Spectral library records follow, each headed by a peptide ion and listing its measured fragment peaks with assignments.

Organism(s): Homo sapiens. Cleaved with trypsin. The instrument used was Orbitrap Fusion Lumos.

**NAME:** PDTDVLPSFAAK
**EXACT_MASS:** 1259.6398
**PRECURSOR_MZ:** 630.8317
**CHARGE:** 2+
1163.591 27.9 (y11)
1049.585 20.4
1048.564 34.8 (y10)
998.485 17.3
948.504 10.6
947.521 16.2 (y9)
946.511 8.8
903.522 17.1
832.495 21.4 (y8)
816.481 8.8
767.956 52.9
739.443 40.5
736.390 8.9
733.423 40.3 (y7)
690.921 15.8
670.368 8.5
641.307 13.7 (b6)
634.376 16.0
620.340 100.0 (y6)
613.326 15.3
577.868 7.1
528.229 23.8 (b5)
520.812 19.6
500.235 13.5 (a5)
474.236 10.3 (internal PSFAA)
446.242 9.6
436.260 7.8 (y4)
429.162 46.9 (b4)
411.149 14.5 (b4-H2O)
403.198 19.9 (internal PSFA)
371.191 11.1
368.195 7.5
332.160 8.0 (internal PSF)
325.187 17.3
316.149 12.0 (internal TDV)
314.136 21.9 (b3)
300.127 8.0
289.186 9.3 (y3)
270.181 7.6
263.103 11.2
246.179 7.7
244.092 22.7
235.108 43.3 (internal SF)
229.093 12.0
218.150 14.9 (y2)
217.081 8.0 (internal DT)
213.087 51.1 (b2)
212.103 9.8
200.138 8.4 (y2-H2O)
185.092 45.9 (a2)
183.077 7.8
178.216 39.2
175.122 7.8
175.106 19.5
173.128 11.5
173.091 10.2
167.081 9.2
156.982 6.9
147.112 18.3 (y1)
136.076 16.2
130.086 7.3 (y1-NH3)
129.102 26.6 (y1-H2O)
120.080 38.3 (imm(F))
118.086 9.8
Confidence in the match: 90%

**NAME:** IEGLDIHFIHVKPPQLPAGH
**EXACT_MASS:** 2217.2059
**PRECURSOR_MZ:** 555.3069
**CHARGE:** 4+
1596.607 13.0
1170.202 14.0
1161.641 16.8
1094.033 12.7
1032.554 19.1
944.543 20.0 (y9)
907.465 19.9 (b8-H2O)
902.385 11.5
882.449 13.9
816.436 73.9 (y8)
797.468 21.0
796.437 14.3
789.444 20.0 (y14 2+)
745.880 13.5
736.399 16.7
720.912 13.2 (y13 2+)
719.386 27.1 (y7)
707.385 13.4
702.379 11.3 (y19 3+)
696.369 17.8
623.316 17.1
616.833 15.7
592.282 14.5
564.986 12.6
531.770 12.1
516.780 13.7
494.273 17.1 (y5)
429.029 12.5
408.721 100.0 (y8 2+)
398.224 13.2
381.187 38.0 (y4)
360.194 10.9 (y7 2+)
339.200 10.9 (internal PQL)
326.272 12.1
301.267 9.9
296.133 14.9
286.142 17.4 (internal GLD)
269.670 11.4
265.219 9.5
265.115 12.0
243.134 33.8 (b2)
221.129 15.3
215.139 68.4 (a2)
201.122 18.6
196.909 10.3
183.148 9.9
178.180 10.5
175.119 12.1
173.127 12.9
169.132 11.7
159.092 9.1
156.076 30.8 (y1)
Confidence in the match: 99%

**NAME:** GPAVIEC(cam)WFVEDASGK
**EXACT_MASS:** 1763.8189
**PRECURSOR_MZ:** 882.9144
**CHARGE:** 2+
1610.747 9.7 (y14)
1539.712 14.3 (y13)
1503.764 12.3
1440.645 85.4 (y12)
1374.714 16.1
1353.779 5.4
1327.561 83.6 (y11)
1317.691 15.5
1310.601 7.6
1309.555 13.1 (y11-H2O)
1198.517 54.0 (y10)
1149.602 14.7
1038.489 37.5 (y9)
1002.537 17.0
888.491 11.1
852.409 38.1 (y8)
835.379 6.5 (y8-NH3)
818.366 10.0
741.428 5.2
722.296 8.4
705.341 28.6 (y7)
641.396 8.7
628.344 6.3
623.224 5.1 (internal EC(cam)WF)
606.273 32.1 (y6)
605.214 4.7
588.267 7.8 (y6-H2O)
567.314 8.4 (b6)
539.319 5.5 (a6)
513.315 26.7
494.184 6.4 (internal C(cam)WF)
477.231 27.3 (y5)
476.161 5.0 (internal EC(cam)W)
454.230 7.7
442.277 11.7
438.271 16.2 (b5)
436.223 4.7
410.277 27.5 (a5)
408.222 4.9
403.166 6.4 (internal IEC(cam))
393.249 9.3
390.168 5.6
362.203 19.9 (y4)
355.158 5.0
339.203 13.2
325.187 53.6 (b4)
311.207 6.8
297.192 87.6 (a4)
291.166 14.4 (y3)
280.165 12.8
268.165 10.9 (internal PAV)
261.127 9.3
228.134 8.5
226.118 100.0 (b3)
204.134 9.9 (y2)
200.137 5.4
198.123 7.2 (a3)
185.165 5.9
180.101 23.3
178.218 6.1
175.118 5.7
169.097 10.8 (internal PA)
155.081 31.3 (b2)
147.112 5.6 (y1)
Confidence in the match: 99%

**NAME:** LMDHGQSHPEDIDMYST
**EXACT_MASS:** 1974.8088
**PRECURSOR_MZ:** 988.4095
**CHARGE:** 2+
1606.671 9.6 (b14)
1475.617 17.9 (b13)
1247.508 14.5 (b11)
980.430 5.6
979.413 11.9 (precursor-H2O 2+)
970.469 8.3
906.383 36.6 (b8)
888.380 22.4 (b8-H2O)
885.367 8.6 (b15 2+)
878.396 16.1 (a8)
871.871 9.2
871.375 6.8
804.337 19.1 (b14 2+ isotope)
803.836 13.6 (b14 2+)
796.024 5.3
795.851 5.2
769.332 9.9 (b7)
766.847 5.3
751.307 6.1 (b7-H2O)
742.259 5.5
738.314 100.0 (b13 2+)
732.799 5.6
729.806 14.4 (b13-NH3 2+)
729.306 8.9 (y6)
682.290 14.5 (b6)
680.796 9.4 (b12 2+)
666.815 6.1
624.255 24.6 (b11 2+)
571.251 7.0
570.239 27.7 (internal PEDID)
558.742 9.2
497.218 6.6 (b4)
417.412 4.8
384.709 4.8
364.690 5.0
360.160 5.9 (b3)
342.130 17.8 (internal PED)
251.100 8.0 (internal YS)
225.096 5.0 (internal SH)
223.106 5.0 (internal YS-CO)
217.137 8.0 (a2)
207.097 6.8 (y2)
189.086 8.3 (y2-H2O)
171.075 6.1
169.133 7.4
Confidence in the match: 99%

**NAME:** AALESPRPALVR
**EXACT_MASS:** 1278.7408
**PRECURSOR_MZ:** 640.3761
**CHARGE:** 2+
1120.667 10.6 (y10-NH3)
1105.635 52.2 (b11)
1077.640 32.3 (a11)
1064.539 11.5
1007.560 44.0 (y9-NH3)
1006.561 14.3 (b10)
951.451 35.3
934.474 9.2
878.521 52.8 (y8-NH3)
850.410 28.8
849.436 10.7
791.489 46.1 (y7-NH3)
750.421 9.1
741.047 8.0
725.384 10.7 (b7)
665.329 9.0
631.373 18.6 (precursor-H2O 2+)
625.868 12.1
625.374 21.7
623.362 17.3
622.380 15.8
619.375 10.4
569.344 21.0 (y10 2+)
555.363 19.5 (y5)
552.320 9.9
538.613 9.0
483.510 7.7
448.276 64.2 (y8 2+)
404.765 8.4 (y7 2+)
397.227 45.6
396.227 27.8
385.211 15.0 (b4)
380.200 7.6
358.211 15.1
357.216 6.9
318.092 10.2
287.462 7.4
283.142 8.1
274.186 24.6 (y2)
256.165 22.8 (b3)
244.165 26.7
243.134 10.1 (internal LE)
238.028 7.7
215.101 21.9
211.143 8.2
199.180 10.5
195.156 8.4
187.107 34.0
185.164 9.2
175.118 100.0 (y1)
169.096 11.2 (internal PA)
159.091 8.6
158.092 7.2 (y1-NH3)
157.134 9.7
147.113 7.8
143.081 5.8 (b2)
141.102 8.7 (internal PA-CO)
136.075 15.3
129.102 26.9
122.742 4.9
120.080 24.5
115.086 9.6 (a2)
Confidence in the match: 99%